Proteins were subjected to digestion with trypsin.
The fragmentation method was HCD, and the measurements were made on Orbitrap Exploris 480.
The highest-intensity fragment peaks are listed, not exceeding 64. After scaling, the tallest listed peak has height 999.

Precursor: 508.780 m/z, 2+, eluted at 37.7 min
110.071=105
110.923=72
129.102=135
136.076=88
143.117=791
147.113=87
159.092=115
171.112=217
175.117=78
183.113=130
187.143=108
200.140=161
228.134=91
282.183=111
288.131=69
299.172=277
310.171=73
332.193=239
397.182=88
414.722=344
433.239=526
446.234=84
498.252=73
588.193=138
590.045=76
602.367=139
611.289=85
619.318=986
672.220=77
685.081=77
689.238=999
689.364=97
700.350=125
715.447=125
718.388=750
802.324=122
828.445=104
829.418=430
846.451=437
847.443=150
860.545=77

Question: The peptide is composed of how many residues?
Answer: Its length is 9 residues.

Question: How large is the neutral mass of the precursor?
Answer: 1015.545 Da, from (m/z − 1.00728) × 2.

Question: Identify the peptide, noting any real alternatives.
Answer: GIQVWTNAK
Probability: 99%

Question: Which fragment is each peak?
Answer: 147.113 y1, 332.193 y3, 433.239 y4, 619.318 y5, 718.388 y6, 846.451 y7, 171.112 b2, 299.172 b3, 129.102 y1-H2O, 200.140 y2-H2O, 828.445 y7-H2O, 829.418 y7-NH3, 414.722 y7-H2O 2+, 143.117 a2, 228.134 int(QV), 288.131 int(WT), 159.092 imm. W

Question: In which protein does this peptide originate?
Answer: Sorting nexin 4 (Snx4, E9PU13), residues 436 to 444.

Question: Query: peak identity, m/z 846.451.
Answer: What appears at m/z 846.451 is y7, namely the last 7 residues (QVWTNAK), charge 1+.